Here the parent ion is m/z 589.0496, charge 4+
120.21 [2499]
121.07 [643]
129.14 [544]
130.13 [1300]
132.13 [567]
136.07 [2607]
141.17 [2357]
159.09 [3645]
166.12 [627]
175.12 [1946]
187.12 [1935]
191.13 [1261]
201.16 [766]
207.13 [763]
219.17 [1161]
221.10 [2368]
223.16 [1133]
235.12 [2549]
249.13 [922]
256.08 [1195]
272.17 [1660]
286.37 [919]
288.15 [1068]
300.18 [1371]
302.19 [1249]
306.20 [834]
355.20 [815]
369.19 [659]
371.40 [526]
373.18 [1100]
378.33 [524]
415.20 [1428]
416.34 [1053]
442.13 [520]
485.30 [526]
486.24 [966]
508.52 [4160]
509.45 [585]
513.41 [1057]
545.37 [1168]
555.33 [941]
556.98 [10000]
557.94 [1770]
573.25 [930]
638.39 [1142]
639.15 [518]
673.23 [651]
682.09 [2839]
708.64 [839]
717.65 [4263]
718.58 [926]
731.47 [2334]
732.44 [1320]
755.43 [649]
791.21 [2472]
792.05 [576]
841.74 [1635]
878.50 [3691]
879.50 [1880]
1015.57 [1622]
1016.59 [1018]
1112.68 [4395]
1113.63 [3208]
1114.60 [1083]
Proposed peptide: LWDASVTFASYPHFWELKR (prob. 99%)
PTMs: none
Elemental formula: C114H157N27O28
Theoretical neutral mass: 2352.1691 Da
Precursor error: +0.1 ppm
Share of listed intensity explained: 64%
Bond coverage: 16 of 18
Protein: Uncharacterized protein (MSMEG_4688, A0R1B1)
Species: Mycolicibacterium smegmatis
Order taken from the database: L1-W2, L17-K18
Identified fragments:
120.21 [2499] "Imm-F"
121.07 [643] "?"
129.14 [544] "?"
130.13 [1300] "?"
132.13 [567] "?"
136.07 [2607] "Imm-Y"
141.17 [2357] "?"
159.09 [3645] "Imm-W"
166.12 [627] "?"
175.12 [1946] "y1"
187.12 [1935] "?"
191.13 [1261] "?"
201.16 [766] "?"
207.13 [763] "?"
219.17 [1161] "?"
221.10 [2368] "?"
223.16 [1133] "?"
235.12 [2549] "?"
249.13 [922] "?"
256.08 [1195] "?"
272.17 [1660] "a2"
286.37 [919] "?"
288.15 [1068] "?"
300.18 [1371] "b2"
302.19 [1249] "?"
306.20 [834] "?"
355.20 [815] "?"
369.19 [659] "?"
371.40 [526] "?"
373.18 [1100] "?"
378.33 [524] "?"
415.20 [1428] "b3"
416.34 [1053] "y3"
442.13 [520] "?"
485.30 [526] "?"
486.24 [966] "b4"
508.52 [4160] "y7²⁺"
509.45 [585] "?"
513.41 [1057] "?"
545.37 [1168] "y4"
555.33 [941] "b5-H2O or y13-H2O³⁺"
556.98 [10000] "y8²⁺"
557.94 [1770] "?"
573.25 [930] "b5"
638.39 [1142] "y9²⁺"
639.15 [518] "?"
673.23 [651] "?"
682.09 [2839] "y10²⁺"
708.64 [839] "?"
717.65 [4263] "y11²⁺"
718.58 [926] "?"
731.47 [2334] "y5"
732.44 [1320] "y5+i"
755.43 [649] "b7-H2O"
791.21 [2472] "y12²⁺"
792.05 [576] "?"
841.74 [1635] "y13²⁺"
878.50 [3691] "y6"
879.50 [1880] "y6+i"
1015.57 [1622] "y7"
1016.59 [1018] "y7+i"
1112.68 [4395] "y8"
1113.63 [3208] "y8+i"
1114.60 [1083] "?"

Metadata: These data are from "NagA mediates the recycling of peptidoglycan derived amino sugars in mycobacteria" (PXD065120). Species of origin: Mycolicibacterium smegmatis. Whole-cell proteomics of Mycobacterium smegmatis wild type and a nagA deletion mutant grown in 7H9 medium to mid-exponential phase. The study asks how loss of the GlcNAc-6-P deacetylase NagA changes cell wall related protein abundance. Sample conditions: material: whole cells; medium: Middlebrook 7H9; time: mid-exponential phase (OD600 0.8); genotype: nagA deletion mutant. Protein digestion was performed with trypsin. Acquired on Orbitrap Fusion. The fragment scans are low resolution (about ±0.5 m/z).